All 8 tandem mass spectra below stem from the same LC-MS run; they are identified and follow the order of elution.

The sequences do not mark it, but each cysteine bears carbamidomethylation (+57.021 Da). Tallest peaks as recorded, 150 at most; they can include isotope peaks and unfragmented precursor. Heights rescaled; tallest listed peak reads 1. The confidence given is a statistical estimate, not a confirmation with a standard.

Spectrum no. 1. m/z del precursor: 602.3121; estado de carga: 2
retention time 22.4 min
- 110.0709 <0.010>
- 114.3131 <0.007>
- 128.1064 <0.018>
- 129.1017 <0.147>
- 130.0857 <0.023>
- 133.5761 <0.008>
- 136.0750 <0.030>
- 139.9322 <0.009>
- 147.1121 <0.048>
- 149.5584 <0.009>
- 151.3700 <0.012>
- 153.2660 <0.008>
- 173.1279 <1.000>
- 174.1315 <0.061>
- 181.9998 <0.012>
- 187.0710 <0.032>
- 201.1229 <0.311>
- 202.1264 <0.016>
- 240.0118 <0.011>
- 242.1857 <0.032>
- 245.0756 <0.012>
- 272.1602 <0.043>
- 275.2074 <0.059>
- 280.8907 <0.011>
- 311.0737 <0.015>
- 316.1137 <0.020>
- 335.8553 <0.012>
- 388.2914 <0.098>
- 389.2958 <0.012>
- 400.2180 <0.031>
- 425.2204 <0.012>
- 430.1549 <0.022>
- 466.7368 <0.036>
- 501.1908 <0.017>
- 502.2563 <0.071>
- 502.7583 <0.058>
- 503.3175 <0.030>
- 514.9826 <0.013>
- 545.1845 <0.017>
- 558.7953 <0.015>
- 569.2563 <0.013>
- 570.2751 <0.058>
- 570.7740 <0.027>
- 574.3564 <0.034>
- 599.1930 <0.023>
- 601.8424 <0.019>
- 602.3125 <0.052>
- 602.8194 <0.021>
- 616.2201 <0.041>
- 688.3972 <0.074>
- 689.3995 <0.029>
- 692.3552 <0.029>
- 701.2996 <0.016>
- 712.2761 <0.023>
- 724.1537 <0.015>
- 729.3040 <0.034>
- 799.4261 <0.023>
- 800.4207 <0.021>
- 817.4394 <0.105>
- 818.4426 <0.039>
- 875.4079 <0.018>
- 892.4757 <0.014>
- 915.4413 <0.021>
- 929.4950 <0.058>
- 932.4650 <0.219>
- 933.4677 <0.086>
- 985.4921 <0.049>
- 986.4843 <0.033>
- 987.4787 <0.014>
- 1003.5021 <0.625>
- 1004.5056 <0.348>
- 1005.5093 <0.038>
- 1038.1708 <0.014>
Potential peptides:
- SIADENADLKK, near certain
Matched peaks:
  129.1017 y1-H2O
  130.0857 y1-NH3
  147.1121 y1
  173.1279 a2
  174.1315 a2 isotope
  187.0710 internal AD
  201.1229 b2
  202.1264 b2 isotope
  242.1857 internal LK
  245.0756 internal DE
  272.1602 b3
  275.2074 y2
  316.1137 internal ADE
  388.2914 y3
  389.2958 y3 isotope
  400.2180 y7-H2O++
  430.1549 internal ADEN
  466.7368 y8++
  502.2563 y9++
  502.7583 y9++ isotope
  503.3175 y4
  558.7953 y10++
  574.3564 y5
  602.3125 prec++
  602.8194 prec++ isotope
  688.3972 y6
  689.3995 y6 isotope
  799.4261 y7-H2O
  817.4394 y7
  818.4426 y7 isotope
  915.4413 y8-NH3
  932.4650 y8
  933.4677 y8 isotope
  985.4921 y9-H2O
  1003.5021 y9
  1004.5056 y9 isotope
  1005.5093 y9 2nd isotope

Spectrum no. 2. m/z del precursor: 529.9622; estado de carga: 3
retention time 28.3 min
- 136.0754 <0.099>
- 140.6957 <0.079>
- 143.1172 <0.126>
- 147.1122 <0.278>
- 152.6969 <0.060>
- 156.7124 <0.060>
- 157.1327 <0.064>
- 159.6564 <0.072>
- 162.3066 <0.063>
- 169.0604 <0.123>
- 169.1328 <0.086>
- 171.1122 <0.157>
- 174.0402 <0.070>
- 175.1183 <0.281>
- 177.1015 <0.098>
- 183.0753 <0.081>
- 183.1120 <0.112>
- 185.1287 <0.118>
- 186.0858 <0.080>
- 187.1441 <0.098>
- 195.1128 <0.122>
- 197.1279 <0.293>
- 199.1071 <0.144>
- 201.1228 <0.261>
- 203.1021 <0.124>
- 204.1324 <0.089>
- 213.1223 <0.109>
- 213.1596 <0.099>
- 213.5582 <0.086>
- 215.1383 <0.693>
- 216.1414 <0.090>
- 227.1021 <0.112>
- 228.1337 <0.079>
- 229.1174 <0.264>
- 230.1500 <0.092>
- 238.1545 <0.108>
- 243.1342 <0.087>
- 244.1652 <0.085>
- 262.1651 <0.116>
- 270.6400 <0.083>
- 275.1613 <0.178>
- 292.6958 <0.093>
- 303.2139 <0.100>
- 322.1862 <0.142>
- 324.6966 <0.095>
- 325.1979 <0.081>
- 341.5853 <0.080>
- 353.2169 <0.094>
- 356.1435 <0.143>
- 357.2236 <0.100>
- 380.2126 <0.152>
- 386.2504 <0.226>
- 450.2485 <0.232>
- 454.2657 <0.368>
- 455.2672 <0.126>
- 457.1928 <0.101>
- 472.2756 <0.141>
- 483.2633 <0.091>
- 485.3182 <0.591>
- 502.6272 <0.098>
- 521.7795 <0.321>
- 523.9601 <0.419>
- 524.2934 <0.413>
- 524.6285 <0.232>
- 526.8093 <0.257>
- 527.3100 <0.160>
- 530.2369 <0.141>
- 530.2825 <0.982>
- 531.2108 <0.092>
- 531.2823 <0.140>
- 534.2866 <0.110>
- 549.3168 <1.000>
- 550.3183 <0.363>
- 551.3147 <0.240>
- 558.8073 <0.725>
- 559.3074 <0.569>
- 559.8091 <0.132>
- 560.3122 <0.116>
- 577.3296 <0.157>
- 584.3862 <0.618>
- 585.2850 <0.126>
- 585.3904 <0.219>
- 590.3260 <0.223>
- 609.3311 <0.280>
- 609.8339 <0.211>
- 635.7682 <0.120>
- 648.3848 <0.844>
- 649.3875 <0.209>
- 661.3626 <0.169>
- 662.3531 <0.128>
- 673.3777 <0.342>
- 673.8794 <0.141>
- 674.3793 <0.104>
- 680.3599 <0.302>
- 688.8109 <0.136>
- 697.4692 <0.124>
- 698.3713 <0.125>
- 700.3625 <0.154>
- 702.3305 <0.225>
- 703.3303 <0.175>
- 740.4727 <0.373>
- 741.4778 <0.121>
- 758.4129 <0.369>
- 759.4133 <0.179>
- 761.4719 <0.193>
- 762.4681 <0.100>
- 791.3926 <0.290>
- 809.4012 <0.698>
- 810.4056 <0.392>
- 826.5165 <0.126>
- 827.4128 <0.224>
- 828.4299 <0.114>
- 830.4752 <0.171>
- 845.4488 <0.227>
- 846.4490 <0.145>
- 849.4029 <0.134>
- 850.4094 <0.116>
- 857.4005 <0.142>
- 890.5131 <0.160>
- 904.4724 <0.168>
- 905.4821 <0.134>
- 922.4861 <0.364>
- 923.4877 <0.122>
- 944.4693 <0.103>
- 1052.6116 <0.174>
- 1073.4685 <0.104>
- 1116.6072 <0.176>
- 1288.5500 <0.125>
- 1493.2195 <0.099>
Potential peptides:
- EIKTPEELVVM(ox)RK, near certain
Matched peaks:
  147.1122 y1
  171.1122 internal TP-CO
  199.1071 internal TP
  213.1596 internal LV
  215.1383 a2
  216.1414 a2 isotope
  227.1021 internal PE
  230.1500 internal KT
  243.1342 b2
  275.1613 y4++
  292.6958 y5-CH4SO++
  303.2139 y2
  324.6966 y5++
  325.1979 y5++ isotope
  353.2169 b3-H2O
  356.1435 internal PEE
  386.2504 y3-CH4SO
  450.2485 y3
  454.2657 b4-H2O
  455.2672 b4-H2O isotope
  457.1928 internal TPEE
  472.2756 b4
  485.3182 y4-CH4SO
  523.9601 prec-H2O+++
  524.2934 prec-H2O+++ isotope
  524.6285 prec-H2O+++ 2nd isotope
  526.8093 y9-CH4SO++
  527.3100 y9-CH4SO++ isotope
  549.3168 y4
  550.3183 y4 isotope
  551.3147 b5-H2O
  558.8073 y9++
  559.3074 y9++ isotope
  559.8091 y9++ 2nd isotope
  560.3122 y9++ 3rd isotope
  577.3296 y10-CH4SO++
  584.3862 y5-CH4SO
  585.3904 y5-CH4SO isotope
  609.3311 y10++
  609.8339 y10++ isotope
  648.3848 y5
  649.3875 y5 isotope
  673.3777 y11++
  673.8794 y11++ isotope
  674.3793 y11++ 2nd isotope
  680.3599 b6-H2O
  697.4692 y6-CH4SO
  698.3713 b6
  761.4719 y6
  809.4012 b7-H2O
  810.4056 b7-H2O isotope
  826.5165 y7-CH4SO
  827.4128 b7
  890.5131 y7
  922.4861 b8-H2O
  923.4877 b8-H2O isotope
  1052.6116 y9-CH4SO
  1116.6072 y9

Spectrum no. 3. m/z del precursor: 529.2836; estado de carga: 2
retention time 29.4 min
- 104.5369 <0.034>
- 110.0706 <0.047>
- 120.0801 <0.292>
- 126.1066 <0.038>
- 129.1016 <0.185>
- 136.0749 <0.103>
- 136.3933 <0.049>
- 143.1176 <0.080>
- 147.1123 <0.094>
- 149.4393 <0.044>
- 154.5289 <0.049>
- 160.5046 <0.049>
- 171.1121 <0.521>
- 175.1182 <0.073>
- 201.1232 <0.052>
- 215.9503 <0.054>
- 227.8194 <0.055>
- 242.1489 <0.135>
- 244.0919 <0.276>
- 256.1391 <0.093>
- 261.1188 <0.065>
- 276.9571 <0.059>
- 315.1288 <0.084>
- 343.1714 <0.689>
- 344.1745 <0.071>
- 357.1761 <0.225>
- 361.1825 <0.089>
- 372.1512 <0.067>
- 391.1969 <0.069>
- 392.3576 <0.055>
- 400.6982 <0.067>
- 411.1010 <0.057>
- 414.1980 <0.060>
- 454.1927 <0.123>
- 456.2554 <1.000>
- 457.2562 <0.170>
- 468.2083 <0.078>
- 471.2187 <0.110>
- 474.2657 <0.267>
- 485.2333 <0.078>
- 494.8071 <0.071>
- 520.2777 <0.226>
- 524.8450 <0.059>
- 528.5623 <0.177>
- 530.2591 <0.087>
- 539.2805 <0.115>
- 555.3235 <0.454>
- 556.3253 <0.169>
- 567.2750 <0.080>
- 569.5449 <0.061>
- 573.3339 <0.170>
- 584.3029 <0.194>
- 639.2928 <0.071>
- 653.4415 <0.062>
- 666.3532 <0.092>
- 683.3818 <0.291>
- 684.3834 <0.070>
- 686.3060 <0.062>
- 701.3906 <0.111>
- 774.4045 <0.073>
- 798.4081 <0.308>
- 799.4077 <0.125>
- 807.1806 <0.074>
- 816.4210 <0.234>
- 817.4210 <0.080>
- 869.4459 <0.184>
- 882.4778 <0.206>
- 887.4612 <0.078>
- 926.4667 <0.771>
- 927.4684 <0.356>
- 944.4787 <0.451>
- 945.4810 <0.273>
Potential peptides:
- ELGGNINNVK, very likely
Matched peaks:
  129.1016 y1-H2O
  147.1123 y1
  357.1761 b4
  454.1927 b5-NH3
  456.2554 y4-H2O
  457.2562 y4-H2O isotope
  471.2187 b5
  474.2657 y4
  520.2777 prec-H2O++
  567.2750 b6-NH3
  584.3029 b6
  701.3906 y6
  798.4081 y8-NH3
  799.4077 y8-NH3 isotope

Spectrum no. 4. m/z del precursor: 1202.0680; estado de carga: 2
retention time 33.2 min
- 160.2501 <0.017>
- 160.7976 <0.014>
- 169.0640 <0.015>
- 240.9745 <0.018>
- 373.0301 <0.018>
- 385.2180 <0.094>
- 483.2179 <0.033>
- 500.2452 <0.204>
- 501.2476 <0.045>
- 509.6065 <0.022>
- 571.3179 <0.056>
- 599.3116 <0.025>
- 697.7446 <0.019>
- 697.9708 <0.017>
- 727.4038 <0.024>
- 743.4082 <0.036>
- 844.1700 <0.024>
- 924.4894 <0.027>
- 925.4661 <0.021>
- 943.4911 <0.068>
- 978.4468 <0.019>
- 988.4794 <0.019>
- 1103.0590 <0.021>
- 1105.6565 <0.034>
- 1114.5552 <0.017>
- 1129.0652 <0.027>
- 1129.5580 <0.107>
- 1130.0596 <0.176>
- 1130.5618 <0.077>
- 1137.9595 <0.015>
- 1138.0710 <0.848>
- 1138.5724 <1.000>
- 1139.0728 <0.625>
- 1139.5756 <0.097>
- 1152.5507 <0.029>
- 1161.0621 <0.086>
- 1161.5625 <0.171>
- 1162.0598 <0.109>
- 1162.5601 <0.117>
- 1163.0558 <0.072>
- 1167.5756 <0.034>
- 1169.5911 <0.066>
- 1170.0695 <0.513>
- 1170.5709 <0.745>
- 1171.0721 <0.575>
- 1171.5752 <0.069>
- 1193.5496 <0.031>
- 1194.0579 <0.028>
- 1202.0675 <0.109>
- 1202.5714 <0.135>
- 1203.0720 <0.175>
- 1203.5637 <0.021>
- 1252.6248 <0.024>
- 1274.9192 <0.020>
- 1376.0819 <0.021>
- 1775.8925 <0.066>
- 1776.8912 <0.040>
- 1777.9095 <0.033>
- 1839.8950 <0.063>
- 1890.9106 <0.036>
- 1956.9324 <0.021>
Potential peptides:
- RIDDVM(ox)VGNAM(ox)PEAEQGLNVGR, very likely
Matched peaks:
  385.2180 b3
  483.2179 b4-NH3
  500.2452 b4
  501.2476 b4 isotope
  571.3179 a5
  599.3116 b5
  743.4082 y7
  943.4911 y9
  1152.5507 y11-NH3
  1169.5911 y11
  1170.0695 prec-CH4SO++
  1170.5709 prec-CH4SO++ isotope
  1171.0721 prec-CH4SO++ 2nd isotope
  1171.5752 prec-CH4SO++ 3rd isotope
  1193.5496 prec-NH3++
  1194.0579 prec-NH3++ isotope
  1202.0675 prec++
  1202.5714 prec++ isotope
  1203.0720 prec++ 2nd isotope
  1203.5637 prec++ 3rd isotope
  1252.6248 y12-CH4SO
  1839.8950 y18-CH4SO

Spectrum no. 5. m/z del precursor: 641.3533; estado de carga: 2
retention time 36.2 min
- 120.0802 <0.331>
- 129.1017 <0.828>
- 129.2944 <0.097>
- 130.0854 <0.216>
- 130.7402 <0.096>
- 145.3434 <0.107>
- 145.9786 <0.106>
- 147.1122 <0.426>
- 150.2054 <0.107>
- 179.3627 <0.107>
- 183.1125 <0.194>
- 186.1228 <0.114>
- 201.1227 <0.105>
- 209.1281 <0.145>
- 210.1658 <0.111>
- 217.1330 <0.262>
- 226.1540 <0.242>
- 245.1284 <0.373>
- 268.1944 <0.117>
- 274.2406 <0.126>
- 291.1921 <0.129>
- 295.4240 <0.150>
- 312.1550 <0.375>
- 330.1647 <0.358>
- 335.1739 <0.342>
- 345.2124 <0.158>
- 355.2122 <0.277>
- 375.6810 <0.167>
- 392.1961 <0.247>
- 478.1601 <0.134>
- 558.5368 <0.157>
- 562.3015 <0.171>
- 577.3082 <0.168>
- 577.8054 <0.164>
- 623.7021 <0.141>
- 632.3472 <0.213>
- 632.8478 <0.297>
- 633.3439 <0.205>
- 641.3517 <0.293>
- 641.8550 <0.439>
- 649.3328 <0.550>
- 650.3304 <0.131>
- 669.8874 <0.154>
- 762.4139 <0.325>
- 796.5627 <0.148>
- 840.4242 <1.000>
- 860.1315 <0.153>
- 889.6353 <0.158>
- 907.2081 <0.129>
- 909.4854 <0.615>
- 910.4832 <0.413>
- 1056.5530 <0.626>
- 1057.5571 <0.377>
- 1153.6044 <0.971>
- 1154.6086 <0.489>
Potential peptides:
- KPFFLSGGIGMK, near certain
Matched peaks:
  120.0802 F immonium
  129.1017 y1-H2O
  130.0854 y1-NH3
  147.1122 y1
  183.1125 internal LS-H2O
  201.1227 internal LS
  209.1281 b2-NH3
  217.1330 internal PF-CO
  226.1540 b2
  245.1284 internal PF
  335.1739 y3
  355.2122 b3-H2O
  392.1961 internal PFF
  562.3015 y6
  577.3082 y11++
  577.8054 y11++ isotope
  632.3472 prec-H2O++
  632.8478 prec-H2O++ isotope
  633.3439 prec-H2O++ 2nd isotope
  641.3517 prec++
  641.8550 prec++ isotope
  649.3328 y7
  650.3304 y7 isotope
  762.4139 y8
  909.4854 y9
  910.4832 y9 isotope
  1056.5530 y10
  1057.5571 y10 isotope
  1153.6044 y11
  1154.6086 y11 isotope

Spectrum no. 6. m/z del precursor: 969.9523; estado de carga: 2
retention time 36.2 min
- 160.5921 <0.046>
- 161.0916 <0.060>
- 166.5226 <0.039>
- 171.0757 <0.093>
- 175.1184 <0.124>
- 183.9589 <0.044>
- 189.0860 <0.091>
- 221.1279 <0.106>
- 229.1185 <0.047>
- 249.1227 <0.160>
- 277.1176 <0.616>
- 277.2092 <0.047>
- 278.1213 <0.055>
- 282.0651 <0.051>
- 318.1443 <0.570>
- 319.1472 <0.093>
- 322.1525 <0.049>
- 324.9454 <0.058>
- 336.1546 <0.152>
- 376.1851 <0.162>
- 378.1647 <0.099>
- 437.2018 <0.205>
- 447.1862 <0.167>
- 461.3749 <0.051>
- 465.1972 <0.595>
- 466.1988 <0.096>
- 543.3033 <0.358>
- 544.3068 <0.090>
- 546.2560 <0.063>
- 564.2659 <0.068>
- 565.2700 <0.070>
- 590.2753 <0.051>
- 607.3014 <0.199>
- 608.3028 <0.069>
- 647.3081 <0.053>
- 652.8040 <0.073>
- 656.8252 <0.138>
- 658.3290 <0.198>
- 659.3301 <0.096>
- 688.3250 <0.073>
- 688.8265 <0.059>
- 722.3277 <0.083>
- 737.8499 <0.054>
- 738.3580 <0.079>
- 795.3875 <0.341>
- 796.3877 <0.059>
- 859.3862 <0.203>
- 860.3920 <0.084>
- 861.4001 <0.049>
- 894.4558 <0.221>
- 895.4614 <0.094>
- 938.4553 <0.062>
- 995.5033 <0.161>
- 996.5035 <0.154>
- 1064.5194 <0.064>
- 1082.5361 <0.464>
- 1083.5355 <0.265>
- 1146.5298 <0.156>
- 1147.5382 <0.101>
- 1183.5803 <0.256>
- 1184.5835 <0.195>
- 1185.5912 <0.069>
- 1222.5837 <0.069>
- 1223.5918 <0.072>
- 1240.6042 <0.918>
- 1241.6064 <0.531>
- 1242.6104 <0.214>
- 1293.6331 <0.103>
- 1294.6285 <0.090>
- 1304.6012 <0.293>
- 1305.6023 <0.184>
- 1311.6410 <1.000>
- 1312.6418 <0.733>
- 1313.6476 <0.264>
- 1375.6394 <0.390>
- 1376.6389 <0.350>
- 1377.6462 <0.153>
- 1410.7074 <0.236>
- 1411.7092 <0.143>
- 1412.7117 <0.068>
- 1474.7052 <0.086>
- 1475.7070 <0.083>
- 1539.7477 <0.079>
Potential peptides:
- STFEVAGTSTVHDWVM(ox)R, near certain
Matched peaks:
  161.0916 a2
  171.0757 b2-H2O
  175.1184 y1
  189.0860 b2
  318.1443 b3-H2O
  319.1472 b3-H2O isotope
  322.1525 y2
  336.1546 b3
  376.1851 internal FEV
  378.1647 internal TFE
  437.2018 a4
  447.1862 b4-H2O
  465.1972 b4
  466.1988 b4 isotope
  543.3033 y4-CH4SO
  544.3068 y4-CH4SO isotope
  546.2560 b5-H2O
  564.2659 b5
  590.2753 y4-NH3
  607.3014 y4
  608.3028 y4 isotope
  652.8040 y11++
  658.3290 y5-CH4SO
  659.3301 y5-CH4SO isotope
  688.3250 y12++
  688.8265 y12++ isotope
  722.3277 y5
  737.8499 y13++
  738.3580 y13++ isotope
  795.3875 y6-CH4SO
  796.3877 y6-CH4SO isotope
  859.3862 y6
  860.3920 y6 isotope
  861.4001 y6 2nd isotope
  894.4558 y7-CH4SO
  895.4614 y7-CH4SO isotope
  995.5033 y8-CH4SO
  996.5035 y8-CH4SO isotope
  1082.5361 y9-CH4SO
  1083.5355 y9-CH4SO isotope
  1146.5298 y9
  1147.5382 y9 isotope
  1183.5803 y10-CH4SO
  1184.5835 y10-CH4SO isotope
  1185.5912 y10-CH4SO 2nd isotope
  1240.6042 y11-CH4SO
  1241.6064 y11-CH4SO isotope
  1242.6104 y11-CH4SO 2nd isotope
  1304.6012 y11
  1305.6023 y11 isotope
  1311.6410 y12-CH4SO
  1312.6418 y12-CH4SO isotope
  1313.6476 y12-CH4SO 2nd isotope
  1375.6394 y12
  1376.6389 y12 isotope
  1377.6462 y12 2nd isotope
  1410.7074 y13-CH4SO
  1411.7092 y13-CH4SO isotope
  1412.7117 y13-CH4SO 2nd isotope
  1474.7052 y13
  1475.7070 y13 isotope
  1539.7477 y14-CH4SO

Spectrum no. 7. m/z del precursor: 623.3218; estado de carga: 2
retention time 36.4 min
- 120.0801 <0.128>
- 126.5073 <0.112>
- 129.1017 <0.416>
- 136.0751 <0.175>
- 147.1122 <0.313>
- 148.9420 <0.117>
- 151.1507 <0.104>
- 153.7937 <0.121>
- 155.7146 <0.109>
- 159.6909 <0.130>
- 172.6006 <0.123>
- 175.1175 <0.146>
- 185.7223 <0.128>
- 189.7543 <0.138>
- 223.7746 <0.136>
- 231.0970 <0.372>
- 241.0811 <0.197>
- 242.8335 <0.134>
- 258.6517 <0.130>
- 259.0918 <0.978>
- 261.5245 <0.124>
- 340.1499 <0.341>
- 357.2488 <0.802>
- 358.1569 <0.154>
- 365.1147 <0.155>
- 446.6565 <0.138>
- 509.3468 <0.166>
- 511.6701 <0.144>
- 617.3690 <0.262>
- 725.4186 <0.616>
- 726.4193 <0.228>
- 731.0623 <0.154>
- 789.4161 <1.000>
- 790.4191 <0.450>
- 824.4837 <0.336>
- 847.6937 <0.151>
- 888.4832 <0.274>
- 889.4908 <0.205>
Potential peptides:
- EEVVGDLM(ox)PLK, near certain
Matched peaks:
  129.1017 y1-H2O
  147.1122 y1
  231.0970 a2
  241.0811 b2-H2O
  259.0918 b2
  340.1499 b3-H2O
  357.2488 y3
  358.1569 b3
  617.3690 y5
  725.4186 y7-CH4SO
  726.4193 y7-CH4SO isotope
  789.4161 y7
  790.4191 y7 isotope
  824.4837 y8-CH4SO
  888.4832 y8
  889.4908 y8 isotope

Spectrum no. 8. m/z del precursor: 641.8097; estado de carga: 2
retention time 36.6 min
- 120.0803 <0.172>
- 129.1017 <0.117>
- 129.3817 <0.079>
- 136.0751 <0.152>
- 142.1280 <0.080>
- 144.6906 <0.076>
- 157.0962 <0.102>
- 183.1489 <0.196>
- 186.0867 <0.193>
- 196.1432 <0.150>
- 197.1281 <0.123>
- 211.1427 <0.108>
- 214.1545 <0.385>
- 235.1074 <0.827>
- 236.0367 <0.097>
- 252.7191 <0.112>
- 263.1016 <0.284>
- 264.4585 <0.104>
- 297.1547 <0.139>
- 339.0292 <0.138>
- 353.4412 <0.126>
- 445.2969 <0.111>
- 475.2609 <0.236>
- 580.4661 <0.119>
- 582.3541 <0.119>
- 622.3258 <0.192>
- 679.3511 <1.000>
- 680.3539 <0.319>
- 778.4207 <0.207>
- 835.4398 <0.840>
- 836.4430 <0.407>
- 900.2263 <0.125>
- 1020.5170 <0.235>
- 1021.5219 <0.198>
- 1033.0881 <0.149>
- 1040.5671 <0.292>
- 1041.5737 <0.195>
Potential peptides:
- DFGQGVGFGTAAR, near certain
Matched peaks:
  120.0803 F immonium
  129.1017 internal GV-CO
  157.0962 internal GV
  186.0867 internal GQ
  235.1074 a2
  263.1016 b2
  475.2609 y5
  622.3258 y6
  679.3511 y7
  680.3539 y7 isotope
  778.4207 y8
  835.4398 y9
  836.4430 y9 isotope
  1020.5170 y11
  1021.5219 y11 isotope

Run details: Species sampled: Flavobacterium johnsoniae UW101. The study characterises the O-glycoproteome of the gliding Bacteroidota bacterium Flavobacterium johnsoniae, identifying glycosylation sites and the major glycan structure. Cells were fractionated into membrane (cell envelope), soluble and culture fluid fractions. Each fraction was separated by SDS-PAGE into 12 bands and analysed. Recorded for this sample: strain: UW101; extract: SDS-PAGE gel bands, trypsin digest. Protease: trypsin. Mass spectrometer: Orbitrap Fusion Lumos.